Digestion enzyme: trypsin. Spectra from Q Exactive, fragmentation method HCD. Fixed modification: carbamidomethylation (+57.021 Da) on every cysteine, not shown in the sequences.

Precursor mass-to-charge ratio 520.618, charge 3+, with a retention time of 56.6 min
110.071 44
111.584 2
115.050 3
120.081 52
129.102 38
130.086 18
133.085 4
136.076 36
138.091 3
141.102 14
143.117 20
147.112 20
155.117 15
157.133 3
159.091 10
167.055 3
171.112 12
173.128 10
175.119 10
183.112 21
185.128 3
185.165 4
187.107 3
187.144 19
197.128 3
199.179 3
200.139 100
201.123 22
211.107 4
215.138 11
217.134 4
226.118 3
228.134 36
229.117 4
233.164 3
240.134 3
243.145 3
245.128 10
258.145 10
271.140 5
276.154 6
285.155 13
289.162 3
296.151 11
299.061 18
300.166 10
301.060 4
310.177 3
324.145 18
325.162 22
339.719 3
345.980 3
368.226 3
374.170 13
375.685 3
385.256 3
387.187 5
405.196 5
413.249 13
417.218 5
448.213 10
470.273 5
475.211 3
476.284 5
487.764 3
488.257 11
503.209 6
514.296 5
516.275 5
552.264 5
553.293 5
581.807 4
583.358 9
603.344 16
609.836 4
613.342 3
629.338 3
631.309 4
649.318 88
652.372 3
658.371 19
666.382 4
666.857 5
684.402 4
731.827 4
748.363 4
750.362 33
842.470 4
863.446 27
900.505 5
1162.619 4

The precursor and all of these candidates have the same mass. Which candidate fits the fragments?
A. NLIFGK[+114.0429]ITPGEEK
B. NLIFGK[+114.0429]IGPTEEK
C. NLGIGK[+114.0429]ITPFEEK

Answer: C (NLGIGK[+114.0429]ITPFEEK). The b and y ion matches total 5 for A, 5 for B and 15 for C.

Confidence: 99%
Fragment matches: y1+ at 147.112; y2+ at 276.154; y3+ at 405.196; y4+ at 552.264; y5+ at 649.318; y5++ at 325.162; y6+ at 750.362; y6++ at 375.685; y7+ at 863.446; y8++ at 553.293; y9+ at 1162.619; y9++ at 581.807; y11++ at 666.857; b2+ at 228.134; b3+ at 285.155; y1-H2O+ at 129.102; y1-NH3+ at 130.086; y2-H2O+ at 258.145; y3-H2O+ at 387.187; y5-H2O+ at 631.309; y10-H2O++ at 629.338; b2-NH3+ at 211.107; a2+ at 200.139; internal-LG-CO at 143.117; internal-LG at 171.112; internal-IT-CO at 187.144; internal-IT-H2O at 197.128; internal-IT at 215.138; internal-PF-CO at 217.134; internal-PF at 245.128; internal-GK[+114.0429] at 300.166; internal-PFE at 374.170; internal-IGK[+114.0429] at 413.249; internal-GIGK[+114.0429] at 470.273; internal-PFEE at 503.209; internal-GK[+114.0429]IT at 514.296; immonium F at 120.081